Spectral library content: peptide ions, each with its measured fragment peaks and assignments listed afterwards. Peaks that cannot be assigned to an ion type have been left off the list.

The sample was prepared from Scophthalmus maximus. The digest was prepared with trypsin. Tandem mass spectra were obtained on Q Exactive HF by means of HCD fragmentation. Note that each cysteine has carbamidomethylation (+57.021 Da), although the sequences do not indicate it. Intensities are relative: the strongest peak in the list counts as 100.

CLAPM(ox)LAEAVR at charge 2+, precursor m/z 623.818
133.0434   8 a1
175.1191   26 y1
246.1273   87 a2
274.1223   67 b2
345.1596   57 b3
419.7423   11 y8-CH4SO++
451.7417   67 y8++
487.2608   16 y9++
545.3000   12 y5
658.3897   18 y6
805.4212   9 y7
838.4784   69 y8-CH4SO
902.4760   100 y8
909.5154   25 y9-CH4SO
973.5128   38 y9
Certainty: 0.99